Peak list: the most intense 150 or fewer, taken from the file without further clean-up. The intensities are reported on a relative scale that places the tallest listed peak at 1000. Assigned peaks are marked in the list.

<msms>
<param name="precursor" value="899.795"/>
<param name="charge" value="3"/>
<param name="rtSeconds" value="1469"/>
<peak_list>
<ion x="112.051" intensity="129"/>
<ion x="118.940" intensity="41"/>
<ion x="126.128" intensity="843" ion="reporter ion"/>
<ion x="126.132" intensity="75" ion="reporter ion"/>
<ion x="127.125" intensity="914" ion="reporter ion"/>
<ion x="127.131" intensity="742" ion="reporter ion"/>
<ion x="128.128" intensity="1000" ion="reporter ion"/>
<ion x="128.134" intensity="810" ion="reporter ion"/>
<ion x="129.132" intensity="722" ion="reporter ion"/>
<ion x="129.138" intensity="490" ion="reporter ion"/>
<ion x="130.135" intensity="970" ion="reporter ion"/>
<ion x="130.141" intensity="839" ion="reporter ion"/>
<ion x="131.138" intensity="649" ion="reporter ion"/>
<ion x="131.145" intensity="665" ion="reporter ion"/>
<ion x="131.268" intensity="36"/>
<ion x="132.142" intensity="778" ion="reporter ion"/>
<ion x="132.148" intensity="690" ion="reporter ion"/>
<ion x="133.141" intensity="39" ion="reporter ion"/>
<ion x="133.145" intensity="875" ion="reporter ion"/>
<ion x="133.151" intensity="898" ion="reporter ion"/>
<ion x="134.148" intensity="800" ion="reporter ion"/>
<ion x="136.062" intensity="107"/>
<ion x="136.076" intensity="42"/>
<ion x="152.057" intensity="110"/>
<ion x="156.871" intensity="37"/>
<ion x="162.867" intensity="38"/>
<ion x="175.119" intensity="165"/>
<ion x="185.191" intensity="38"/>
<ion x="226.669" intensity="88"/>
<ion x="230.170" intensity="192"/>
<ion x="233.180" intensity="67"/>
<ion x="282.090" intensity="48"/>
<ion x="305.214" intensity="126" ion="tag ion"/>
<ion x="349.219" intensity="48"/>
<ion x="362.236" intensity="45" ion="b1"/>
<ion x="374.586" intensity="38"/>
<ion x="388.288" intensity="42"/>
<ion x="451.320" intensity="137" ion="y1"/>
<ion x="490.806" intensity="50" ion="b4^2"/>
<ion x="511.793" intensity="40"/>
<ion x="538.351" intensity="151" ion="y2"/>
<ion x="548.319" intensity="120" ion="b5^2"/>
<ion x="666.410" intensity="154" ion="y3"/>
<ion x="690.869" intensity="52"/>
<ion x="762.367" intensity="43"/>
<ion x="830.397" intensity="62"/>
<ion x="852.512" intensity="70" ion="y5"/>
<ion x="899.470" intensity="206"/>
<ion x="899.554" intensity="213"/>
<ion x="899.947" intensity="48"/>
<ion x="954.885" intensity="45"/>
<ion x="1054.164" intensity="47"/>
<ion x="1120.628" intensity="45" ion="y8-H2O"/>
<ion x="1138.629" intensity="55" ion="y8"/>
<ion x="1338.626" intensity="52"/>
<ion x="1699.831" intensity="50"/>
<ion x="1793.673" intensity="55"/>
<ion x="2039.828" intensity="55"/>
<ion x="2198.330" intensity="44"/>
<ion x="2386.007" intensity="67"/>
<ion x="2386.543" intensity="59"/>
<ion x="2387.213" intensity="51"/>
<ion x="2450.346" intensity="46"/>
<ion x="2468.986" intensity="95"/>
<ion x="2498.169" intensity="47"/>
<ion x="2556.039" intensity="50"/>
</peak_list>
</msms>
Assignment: [TMTpro]-GK[TMTpro]ADDM[Oxidation]SDDQGTSVQSK[TMTpro] [0.99]
Formula: C92[13C]21H188N24[15N]6O42S
Backbone bonds with an ion: 8 of 16
Organism: Homo sapiens

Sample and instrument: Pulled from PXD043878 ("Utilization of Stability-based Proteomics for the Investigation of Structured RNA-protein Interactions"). Species: Homo sapiens. Sample details: strain: LNCaP; material: nuclear lysate. Proteins were subjected to digestion with trypsin. Fragmentation by HCD; spectra measured on Orbitrap Exploris 480.